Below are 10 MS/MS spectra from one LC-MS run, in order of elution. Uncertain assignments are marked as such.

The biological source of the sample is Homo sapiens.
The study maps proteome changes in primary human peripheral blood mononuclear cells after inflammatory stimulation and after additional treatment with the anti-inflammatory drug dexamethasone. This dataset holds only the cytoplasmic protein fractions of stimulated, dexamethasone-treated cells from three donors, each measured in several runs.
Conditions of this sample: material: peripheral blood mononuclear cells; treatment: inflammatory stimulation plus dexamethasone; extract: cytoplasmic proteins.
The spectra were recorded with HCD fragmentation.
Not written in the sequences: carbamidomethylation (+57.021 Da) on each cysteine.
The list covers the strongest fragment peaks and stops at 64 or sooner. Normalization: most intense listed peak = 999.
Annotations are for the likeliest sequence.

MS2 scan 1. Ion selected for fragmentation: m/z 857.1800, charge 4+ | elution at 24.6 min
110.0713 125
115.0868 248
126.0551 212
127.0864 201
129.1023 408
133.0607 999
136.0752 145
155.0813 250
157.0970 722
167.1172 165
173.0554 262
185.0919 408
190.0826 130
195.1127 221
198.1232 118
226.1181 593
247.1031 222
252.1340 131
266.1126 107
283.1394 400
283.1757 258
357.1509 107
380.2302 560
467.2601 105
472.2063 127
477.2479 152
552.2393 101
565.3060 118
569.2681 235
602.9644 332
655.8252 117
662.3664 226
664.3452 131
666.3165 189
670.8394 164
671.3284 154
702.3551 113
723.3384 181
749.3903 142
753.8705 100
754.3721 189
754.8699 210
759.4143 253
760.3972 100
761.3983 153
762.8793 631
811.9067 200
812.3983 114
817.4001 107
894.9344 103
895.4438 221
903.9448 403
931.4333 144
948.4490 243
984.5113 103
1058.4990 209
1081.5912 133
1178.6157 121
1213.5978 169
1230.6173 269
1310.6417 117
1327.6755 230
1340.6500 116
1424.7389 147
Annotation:
ion	m/z
y1+ +N	133.06
y2+ +G	190.08
y3+ +G	247.10
y5+ +PQ	472.21
y6+ +P	569.27
y7+ +P	666.32
y8+ +G	723.34
y10+ +PQ	948.45
y13+ +PGK	1230.62
y14+ +P	1327.68
y14++	664.35
y15+ +P	1424.74
y16++ +P	761.40
b2+ +SP	185.09
b5+ +PGK	467.26
b8+ +PQG	749.39
b16++	762.88
b19++ +PQG	903.94
y2-NH3+	173.06
y4-H2O+	357.15
y6-NH3+	552.24
y10-NH3+	931.43
y13-NH3+	1213.60
y14-NH3+	1310.64
y14-NH3++	655.83
b16-H2O++	753.87
b16-NH3++	754.37
b19-H2O++	894.93
b19-NH3++	895.44
a2+	157.10
internal-PG-CO	127.09
internal-PG	155.08
internal-PP-CO	167.12
internal-PP	195.11
internal-PQ-CO	198.12
internal-PQ	226.12
internal-PPG	252.13
internal-PQG	283.14
internal-PGK	283.18
internal-PPGK	380.23
internal-PQGPP	477.25
internal-PGKPQG	565.31
b16-NH3++ 13C	754.87
Best hit: SPPGKPQGPPPQGGNQPQGPPPPPGKPQGPPPQGGN with an M+1 precursor - tentative or SPPGKPQGPPPQGGNQPQ(+0.98)GPPPPPGKPQGPPPQGGN - doubtful
The 1 Da shift has two readings: isotope or deamidation.

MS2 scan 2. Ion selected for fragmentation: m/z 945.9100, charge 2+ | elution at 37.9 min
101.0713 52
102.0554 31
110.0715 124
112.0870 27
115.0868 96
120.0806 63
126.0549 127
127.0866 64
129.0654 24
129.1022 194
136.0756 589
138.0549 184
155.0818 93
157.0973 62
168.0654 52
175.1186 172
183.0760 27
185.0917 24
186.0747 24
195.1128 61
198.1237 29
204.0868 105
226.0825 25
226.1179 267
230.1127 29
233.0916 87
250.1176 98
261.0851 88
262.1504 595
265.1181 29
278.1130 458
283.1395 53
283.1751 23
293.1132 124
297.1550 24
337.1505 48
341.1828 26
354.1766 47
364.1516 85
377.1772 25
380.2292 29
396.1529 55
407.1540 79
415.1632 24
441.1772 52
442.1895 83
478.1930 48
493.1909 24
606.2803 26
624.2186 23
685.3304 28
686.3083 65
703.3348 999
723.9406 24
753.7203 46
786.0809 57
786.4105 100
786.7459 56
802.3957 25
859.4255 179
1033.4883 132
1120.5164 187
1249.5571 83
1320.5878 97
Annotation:
ion	m/z
y1+ +R	175.12
y2+ +S	262.15
y3+ +D	377.18
y6+ +GTA	606.28
y7+ +P	703.33
y8+ +V	802.40
y9+ +G	859.43
y11+ +SS	1033.49
y12+ +S	1120.52
y13+ +E	1249.56
y14+ +A	1320.59
b2+ +YN	278.11
b3+ +Y	441.18
y7-H2O+	685.33
y7-NH3+	686.31
b2-NH3+	261.09
a2+	250.12
internal-PG-CO	127.09
internal-GV-CO	129.10
internal-PG	155.08
internal-GV	157.10
internal-GTA	230.11
internal-YE-CO	265.12
internal-YE	293.11
internal-SGVP	341.18
internal-YEA	364.15
internal-NYE	407.15
internal-PGTAD	442.19
internal-NYEA	478.19
internal-YEAE	493.19
imm. E	102.06
imm. R-NH3	112.09
imm. Y	136.08
Best hit: YNYEAESSSGVPGTADSR with an M+1 precursor - fairly confident
Formula: C78H116N22O33
Matched intensity: 71%
Protein: Apolipoprotein B-100 (APOB, P04114)
Residues whose order the peaks leave open: Y1-N2, G13-A15

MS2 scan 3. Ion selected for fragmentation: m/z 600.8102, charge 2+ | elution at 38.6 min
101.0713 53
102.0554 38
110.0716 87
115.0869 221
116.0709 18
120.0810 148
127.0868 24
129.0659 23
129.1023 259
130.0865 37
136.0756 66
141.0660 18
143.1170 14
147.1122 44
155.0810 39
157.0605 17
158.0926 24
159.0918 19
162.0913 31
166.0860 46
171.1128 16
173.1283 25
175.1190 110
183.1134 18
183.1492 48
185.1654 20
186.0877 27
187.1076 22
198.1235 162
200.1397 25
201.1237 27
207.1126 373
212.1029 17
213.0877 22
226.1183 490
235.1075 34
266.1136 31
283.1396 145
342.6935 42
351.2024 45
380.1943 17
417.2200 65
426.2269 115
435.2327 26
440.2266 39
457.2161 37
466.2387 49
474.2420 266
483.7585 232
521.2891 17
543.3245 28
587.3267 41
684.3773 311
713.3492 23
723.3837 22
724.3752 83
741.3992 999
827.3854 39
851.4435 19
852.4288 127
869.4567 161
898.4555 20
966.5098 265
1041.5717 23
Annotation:
ion	m/z
y1+ +R	175.12
y4+ +GAN	417.22
y5+ +G	474.24
y6+ +I	587.33
y7+ +P	684.38
y7++	342.69
y8+ +G	741.40
y9+ +Q	869.46
y9++	435.23
y10+ +P	966.51
y10++	483.76
b2+ +SF	235.11
y1-NH3+	158.09
y5-NH3+	457.22
y8-NH3+	724.38
y9-NH3+	852.43
a2+	207.11
internal-GP-CO	127.09
internal-GA	129.07
internal-IG-CO	143.12
internal-GP	155.08
internal-IG	171.11
internal-QG	186.09
internal-PQ-CO	198.12
internal-PQ	226.12
internal-PQG	283.14
internal-PQGP	380.19
imm. Q	101.07
imm. F	120.08
Best hit: SFPQGPIGGANR - confident
Formula: C52H81N17O16
Mass error: +0.9 ppm
Matched intensity: 73%
Protein: Acyl-protein thioesterase 1 (LYPLA1, O75608)
Residues whose order the peaks leave open: S1-F2, G9-N11

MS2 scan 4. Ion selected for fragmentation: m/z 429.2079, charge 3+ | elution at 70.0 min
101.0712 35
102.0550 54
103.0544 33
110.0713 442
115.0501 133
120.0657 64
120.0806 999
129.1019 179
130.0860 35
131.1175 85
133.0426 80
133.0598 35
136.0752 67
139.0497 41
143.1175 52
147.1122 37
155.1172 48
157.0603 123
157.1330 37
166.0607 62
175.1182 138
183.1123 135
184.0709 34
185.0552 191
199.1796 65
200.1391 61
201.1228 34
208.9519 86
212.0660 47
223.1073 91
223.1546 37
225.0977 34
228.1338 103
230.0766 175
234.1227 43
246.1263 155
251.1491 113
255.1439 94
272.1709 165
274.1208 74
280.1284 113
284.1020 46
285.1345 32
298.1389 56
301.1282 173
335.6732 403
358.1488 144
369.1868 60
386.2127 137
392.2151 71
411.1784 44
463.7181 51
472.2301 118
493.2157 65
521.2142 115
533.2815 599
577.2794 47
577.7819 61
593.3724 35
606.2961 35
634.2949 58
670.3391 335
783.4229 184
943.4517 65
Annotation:
ion	m/z
y1+ +R	175.12
y2+ +P	272.17
y3+ +N	386.21
y4+ +F	533.28
y5+ +H	670.34
y5++	335.67
y6+ +L	783.42
y6++	392.22
y7+ +C	943.45
y7++	472.23
b2+ +NN(+0.98)	230.08
y2-NH3+	255.14
y3-NH3+	369.19
y7-NH3++	463.72
b2-H2O+	212.07
internal-LH-CO	223.15
internal-LC-CO	246.13
internal-LH	251.15
internal-LC	274.12
internal-HF	285.13
internal-CLH	411.18
imm. H	110.07
imm. F	120.08
imm. C(cam)	133.04
Best hit: NN(+0.98)LCLHFNPR - leaning or N(+0.98)NLCLHFNPR - doubtful
Localization is not certain.
Protein: Galectin-1 (LGALS1, P09382)

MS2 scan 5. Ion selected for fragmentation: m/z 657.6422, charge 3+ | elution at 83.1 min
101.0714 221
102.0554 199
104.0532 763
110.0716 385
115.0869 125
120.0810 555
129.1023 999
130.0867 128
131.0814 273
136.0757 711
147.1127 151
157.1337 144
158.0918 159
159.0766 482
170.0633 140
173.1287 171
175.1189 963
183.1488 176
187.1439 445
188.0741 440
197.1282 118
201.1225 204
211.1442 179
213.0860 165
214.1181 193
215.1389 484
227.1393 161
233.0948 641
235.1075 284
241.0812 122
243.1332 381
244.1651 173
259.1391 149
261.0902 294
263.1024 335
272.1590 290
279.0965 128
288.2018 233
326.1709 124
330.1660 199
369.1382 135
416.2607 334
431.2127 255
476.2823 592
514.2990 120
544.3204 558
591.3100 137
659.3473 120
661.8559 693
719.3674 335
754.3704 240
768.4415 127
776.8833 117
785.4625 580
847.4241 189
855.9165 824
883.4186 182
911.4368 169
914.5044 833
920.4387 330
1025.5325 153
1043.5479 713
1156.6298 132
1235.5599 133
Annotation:
ion	m/z
y1+ +R	175.12
y4+ +TVT	476.28
y5+ +D	591.31
y6+ +Y	754.37
y7+ +E	883.42
y11++	661.86
y12++ +D	719.37
y13++ +D	776.88
y15++ +GT	855.92
y16++ +E	920.44
b2+ +ME	261.09
y1-NH3+	158.09
y2-NH3+	259.14
y16-H2O++	911.44
a2+	233.09
imm. E	102.06
imm. M	104.05
imm. Y	136.08
Best hit: MEGTDDGRLLEYDTVTR - confident
Formula: C81H131N23O32S
Mass error: -0.2 ppm
Matched intensity: 37%
Protein: Adipocyte plasma membrane-associated protein (APMAP, Q9HDC9)
Residues whose order the peaks leave open: G3-T4, G7-L10, T14-T16

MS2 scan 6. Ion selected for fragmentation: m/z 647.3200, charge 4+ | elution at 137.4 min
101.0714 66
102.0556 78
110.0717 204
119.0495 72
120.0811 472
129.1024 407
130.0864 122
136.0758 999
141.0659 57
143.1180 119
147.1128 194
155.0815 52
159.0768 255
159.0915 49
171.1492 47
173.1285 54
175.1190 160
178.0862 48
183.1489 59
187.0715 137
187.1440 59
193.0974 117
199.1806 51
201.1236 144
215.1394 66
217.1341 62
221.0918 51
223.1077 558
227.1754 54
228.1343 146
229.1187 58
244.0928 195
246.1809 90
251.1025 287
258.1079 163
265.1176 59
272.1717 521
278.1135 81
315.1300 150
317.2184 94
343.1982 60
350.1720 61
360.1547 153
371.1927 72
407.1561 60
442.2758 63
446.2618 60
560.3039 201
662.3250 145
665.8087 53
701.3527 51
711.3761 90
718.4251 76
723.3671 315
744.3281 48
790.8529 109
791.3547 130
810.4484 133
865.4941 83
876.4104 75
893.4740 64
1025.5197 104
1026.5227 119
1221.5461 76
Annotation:
ion	m/z
y1+ +K	147.11
y2+ +V	246.18
y3+ +A	317.22
y4+ +E	446.26
y5+ +N	560.30
y6+ +Y	723.37
y8+ +GL	893.47
b2+ +SY	251.10
b3+ +V	350.17
b10+	1221.55
b13++ +PFD	790.85
y1-H2O+	129.10
y1-NH3+	130.09
a2+	223.11
internal-DL-CO	201.12
internal-VQ	228.13
internal-DL	229.12
internal-NE	244.09
internal-YN	278.11
internal-NEA	315.13
internal-PFD	360.15
internal-YNE	407.16
imm. Q	101.07
imm. E	102.06
imm. H	110.07
imm. F	120.08
imm. Y	136.08
b13++ 13C	791.35
Best hit: SYVQFKEDSHPFDLGLYNEAVK - confident
Formula: C119H172N28O37
Mass error: +2.7 ppm
Matched intensity: 62%
Protein: Replication protein A 14 kDa subunit (RPA3, P35244)
Residues whose order the peaks leave open: S1-Y2, Q4-H10, P11-D13, G15-L16

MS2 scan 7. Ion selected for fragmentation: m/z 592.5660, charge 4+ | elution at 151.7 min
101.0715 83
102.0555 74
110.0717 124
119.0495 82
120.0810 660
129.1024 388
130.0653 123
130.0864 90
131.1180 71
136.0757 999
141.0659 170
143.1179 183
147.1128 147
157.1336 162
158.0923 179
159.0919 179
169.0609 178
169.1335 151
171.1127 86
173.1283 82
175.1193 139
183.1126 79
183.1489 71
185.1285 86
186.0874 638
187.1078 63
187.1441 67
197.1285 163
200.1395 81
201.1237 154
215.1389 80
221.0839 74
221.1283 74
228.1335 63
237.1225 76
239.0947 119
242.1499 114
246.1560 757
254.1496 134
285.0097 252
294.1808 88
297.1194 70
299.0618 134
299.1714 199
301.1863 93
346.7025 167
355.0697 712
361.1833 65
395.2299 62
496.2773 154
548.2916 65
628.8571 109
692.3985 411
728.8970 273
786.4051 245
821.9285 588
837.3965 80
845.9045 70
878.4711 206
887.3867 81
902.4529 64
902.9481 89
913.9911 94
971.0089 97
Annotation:
ion	m/z
y1+ +R	175.12
y2+ +A	246.16
y3+ +D	361.18
y11++	628.86
y13++ +AE	728.90
y14++ +D	786.41
y15++ +A	821.93
y15+++	548.29
y16++ +I	878.47
y17++ +A	913.99
y18++ +N	971.01
b2+ +AN	186.09
b3+ +L	299.17
b2-NH3+	169.06
a2+	158.09
imm. Q	101.07
imm. E	102.06
Best hit: ANLQNAIADAEQRGELALKDAR - confident
Formula: C98H167N33O35
Mass error: +2.0 ppm
Matched intensity: 34%
Protein: Keratin, type II cytoskeletal 5 (KRT5, P13647)
Residues whose order the peaks leave open: A1-N2, A10-E11, Q12-K19

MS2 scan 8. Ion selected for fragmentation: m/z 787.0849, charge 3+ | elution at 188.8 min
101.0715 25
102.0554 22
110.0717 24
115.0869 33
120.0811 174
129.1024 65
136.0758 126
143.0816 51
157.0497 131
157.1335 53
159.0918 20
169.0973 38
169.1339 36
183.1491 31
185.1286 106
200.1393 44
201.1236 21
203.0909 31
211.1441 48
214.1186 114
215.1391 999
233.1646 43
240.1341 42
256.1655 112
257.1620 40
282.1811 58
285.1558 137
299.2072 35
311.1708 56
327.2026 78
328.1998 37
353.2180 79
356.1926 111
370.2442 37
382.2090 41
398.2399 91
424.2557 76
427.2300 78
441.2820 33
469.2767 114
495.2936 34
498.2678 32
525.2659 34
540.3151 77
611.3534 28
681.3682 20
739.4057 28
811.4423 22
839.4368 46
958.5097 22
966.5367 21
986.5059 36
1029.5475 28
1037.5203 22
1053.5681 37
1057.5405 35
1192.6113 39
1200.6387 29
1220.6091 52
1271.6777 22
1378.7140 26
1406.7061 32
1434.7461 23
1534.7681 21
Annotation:
ion	m/z
y2+ +PV	215.14
y10+	966.54
y11+ +S	1053.57
y12+ +F	1200.64
y13+ +A	1271.68
y14+ +Y	1434.75
b2+ +LA	185.13
b3+ +A	256.17
b4+ +A	327.20
b5+ +A	398.24
b6+ +A	469.28
b7+ +A	540.32
b8+ +A	611.35
b9+ +Q	739.41
a2+	157.13
a4+	299.21
a5+	370.24
a6+	441.28
internal-AA-CO	115.09
internal-AA	143.08
internal-PL-CO	183.15
internal-PL	211.14
internal-AAA	214.12
internal-PLA	282.18
internal-AAAA	285.16
internal-PLAGGE	525.27
imm. Q	101.07
imm. E	102.06
imm. F	120.08
imm. Y	136.08
Best hit: LAAAAAAAQSVYAFSARPLAGGEPV - confident
Formula: C106H167N29O32
Mass error: -0.1 ppm
Matched intensity: 65%
Protein: Glutathione peroxidase 1 (GPX1, P07203)
Residues whose order the peaks leave open: L1-A2, S10-V11, A16-E23, P24-V25

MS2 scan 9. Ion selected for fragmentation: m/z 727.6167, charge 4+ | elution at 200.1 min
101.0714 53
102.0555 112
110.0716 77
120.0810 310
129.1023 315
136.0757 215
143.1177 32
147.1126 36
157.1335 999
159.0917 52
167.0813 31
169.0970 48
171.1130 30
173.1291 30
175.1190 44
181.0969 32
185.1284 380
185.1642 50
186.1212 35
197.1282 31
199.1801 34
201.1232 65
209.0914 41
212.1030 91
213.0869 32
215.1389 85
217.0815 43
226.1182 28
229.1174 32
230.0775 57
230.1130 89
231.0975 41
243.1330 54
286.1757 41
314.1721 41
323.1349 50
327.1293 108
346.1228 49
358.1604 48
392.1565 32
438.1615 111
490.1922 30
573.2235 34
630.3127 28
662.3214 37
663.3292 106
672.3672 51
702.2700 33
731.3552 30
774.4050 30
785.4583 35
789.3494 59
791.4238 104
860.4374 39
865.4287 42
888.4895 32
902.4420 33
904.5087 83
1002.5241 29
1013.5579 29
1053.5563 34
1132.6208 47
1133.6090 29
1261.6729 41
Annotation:
ion	m/z
y6+	663.33
y7+ +K	791.42
y8+ +I	904.51
y10+ +DI	1132.62
y11+ +E	1261.67
y15++	860.44
y18++ +GKV	1002.52
y23+++	865.43
b2+ +AI	185.13
b3+ +E	314.17
y1-H2O+	102.06
y2-H2O+	230.11
y2-NH3+	231.10
y7-NH3+	774.41
a2+	157.13
a3+	286.18
internal-DI-CO	201.12
internal-PN	212.10
internal-IE-CO	215.14
internal-SE	217.08
internal-DI	229.12
internal-ND	230.08
internal-IE	243.13
internal-PND	327.13
internal-SEE	346.12
internal-IED	358.16
internal-PNDY	490.19
imm. Q	101.07
imm. Y	136.08
Best hit: AIEPNDYTGKVSEEIEDIIKKGETQT - fairly confident
Formula: C125H203N31O48
Mass error: -0.7 ppm
Matched intensity: 62%
Protein: Gamma-glutamylcyclotransferase (GGCT, O75223)
Residues whose order the peaks leave open: A1-I2, P4-T8, G9-V11, S12-I15, D17-I18, K21-T26

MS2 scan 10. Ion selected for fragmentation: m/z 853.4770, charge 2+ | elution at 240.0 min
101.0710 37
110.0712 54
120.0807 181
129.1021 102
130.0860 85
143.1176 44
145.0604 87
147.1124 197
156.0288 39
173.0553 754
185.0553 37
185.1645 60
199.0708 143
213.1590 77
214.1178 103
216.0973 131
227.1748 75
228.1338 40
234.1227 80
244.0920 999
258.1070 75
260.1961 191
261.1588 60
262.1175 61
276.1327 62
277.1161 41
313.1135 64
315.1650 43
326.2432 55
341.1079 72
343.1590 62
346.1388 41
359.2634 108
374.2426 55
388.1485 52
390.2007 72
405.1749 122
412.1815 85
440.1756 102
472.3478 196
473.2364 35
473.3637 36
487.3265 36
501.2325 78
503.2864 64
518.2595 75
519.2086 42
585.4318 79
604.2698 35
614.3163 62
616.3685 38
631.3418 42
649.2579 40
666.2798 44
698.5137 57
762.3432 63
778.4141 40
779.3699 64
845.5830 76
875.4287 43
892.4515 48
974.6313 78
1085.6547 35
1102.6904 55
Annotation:
ion	m/z
y1+ +K	147.11
y2+ +I	260.20
y3+ +V	359.26
y4+ +L	472.35
y5+ +I	585.43
y6+ +L	698.51
y7+ +F	845.58
y8+ +E	974.63
y9+ +Q	1102.69
b2+ +DG	173.06
b3+ +A	244.09
b4+ +V	343.16
b6+ +NF	604.27
y1-H2O+	129.10
y1-NH3+	130.09
y9-NH3+	1085.65
y10-H2O++	616.37
b5-NH3+	440.18
a2+	145.06
a3+	216.10
a4+	315.17
internal-LV-CO	185.16
internal-LV	213.16
internal-VN	214.12
internal-LI	227.17
internal-GAV	228.13
internal-NF-CO	234.12
internal-QE	258.11
internal-FL	261.16
internal-NF	262.12
internal-FQ	276.13
internal-EF	277.12
internal-ILV	326.24
internal-FLI	374.24
internal-EFL	390.20
internal-FQE	405.17
internal-FLIL	487.33
internal-EFLI	503.29
internal-QEFL	518.26
imm. Q	101.07
imm. F	120.08
Best hit: DGAVNFQEFLILVIK - confident
Formula: C81H128N18O22
Mass error: -3.3 ppm
Matched intensity: 80%
Protein: Protein S100-A8 (S100A8, P05109)
Residues whose order the peaks leave open: D1-G2, N5-F6